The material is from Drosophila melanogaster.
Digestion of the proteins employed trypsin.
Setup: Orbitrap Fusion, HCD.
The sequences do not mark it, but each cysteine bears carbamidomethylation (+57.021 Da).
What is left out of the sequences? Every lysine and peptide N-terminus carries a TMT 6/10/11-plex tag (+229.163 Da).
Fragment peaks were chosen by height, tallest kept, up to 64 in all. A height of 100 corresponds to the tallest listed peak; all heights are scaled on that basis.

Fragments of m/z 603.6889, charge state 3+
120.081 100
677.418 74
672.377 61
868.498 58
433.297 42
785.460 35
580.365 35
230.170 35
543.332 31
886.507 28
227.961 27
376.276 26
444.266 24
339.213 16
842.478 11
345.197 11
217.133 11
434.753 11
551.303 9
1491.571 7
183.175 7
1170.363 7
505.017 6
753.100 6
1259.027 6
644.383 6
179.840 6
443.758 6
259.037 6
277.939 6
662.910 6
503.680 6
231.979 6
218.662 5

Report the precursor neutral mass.
In daltons, 1808.045, from (m/z − 1.00728) × 3.

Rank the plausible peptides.
DVVELTFVPFGK
Reliability: near certain, 99%
Competing matches: none

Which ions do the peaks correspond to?
ion	m/z
imm F	120.081
whole tag	230.170
y4++	339.213
b1	345.197
y1	376.276
y2	433.297
b2	444.266
b3	543.332
y3	580.365
a4	644.383
b4	672.377
y4	677.418
b5	785.460
b6-H2O	868.498
b6	886.507

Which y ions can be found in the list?
y1, y2, y3 and y4.

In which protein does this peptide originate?
GILT-like protein 1 (GILT1, Q95RA9), residues 56 to 67.

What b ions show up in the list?
b1, b2, b3, b4, b5 and b6.